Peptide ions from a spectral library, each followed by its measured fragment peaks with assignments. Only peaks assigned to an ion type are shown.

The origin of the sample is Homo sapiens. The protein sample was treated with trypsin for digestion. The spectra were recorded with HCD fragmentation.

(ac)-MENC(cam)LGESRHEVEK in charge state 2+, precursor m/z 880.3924
102.055; 35 (E immonium)
104.053; 11 (M immonium)
110.072; 13 (H immonium)
129.102; 52 (y1-18)
130.086; 18 (y1-17)
147.112; 39 (y1)
174.058; 17 (b1)
226.082; 10 (int(EN-18))
244.093; 29 (int(EN))
258.145; 18 (y2-18)
276.154; 36 (y2)
303.099; 14 (b2)
375.222; 38 (y3)
577.172; 53 (b4)
693.285; 85 (b11^2+)
720.825; 18 (y12-17^2+)
729.334; 52 (y12^2+)
742.810; 54 (b12^2+)
793.857; 21 (y13^2+)
807.335; 100 (b13^2+)
871.380; 32 (precursor-18^2+)
871.885; 79 (precursor-17^2+)
884.450; 18 (y7)
1070.517; 82 (y9)
1183.592; 35 (y10)
1385.529; 14 (b11)
1457.658; 13 (y12)
1613.651; 12 (b13)
Match confidence: 99%

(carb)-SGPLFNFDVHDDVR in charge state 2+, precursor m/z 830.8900
110.072; 6 (H immonium)
120.081; 14 (F immonium)
127.087; 3 (int(GP-28))
155.082; 7 (int(GP))
175.119; 22 (y1)
183.150; 18 (int(PL-28))
211.144; 12 (int(PL))
257.126; 5 (a3)
257.160; 3 (y2-17)
262.118; 4 (int(FN))
268.164; 5 (int(GPL))
274.188; 100 (y2)
285.119; 38 (b3)
370.211; 23 (a4)
389.214; 13 (y3)
398.204; 31 (b4)
415.235; 4 (int(GPLF))
504.243; 14 (y4)
641.299; 34 (y5)
740.368; 24 (y6)
855.395; 22 (y7)
1002.463; 32 (y8)
1116.506; 68 (y9)
1263.580; 29 (y10)
Match confidence: 99%

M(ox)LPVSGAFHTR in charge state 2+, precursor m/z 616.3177
110.072; 8 (H immonium)
175.119; 7 (y1)
197.129; 13 (b2-64)
233.132; 94 (a2)
261.127; 15 (b2)
276.167; 4 (y2)
284.162; 5 (int(PVS))
294.181; 3 (b3-64)
413.228; 4 (y3)
486.254; 3 (y9^2+)
560.296; 4 (y4)
631.329; 4 (y5)
688.352; 14 (y6)
775.385; 51 (y7)
874.454; 13 (y8)
953.495; 4 (y9-18)
954.482; 6 (y9-17)
971.506; 100 (y9)
Match confidence: 99%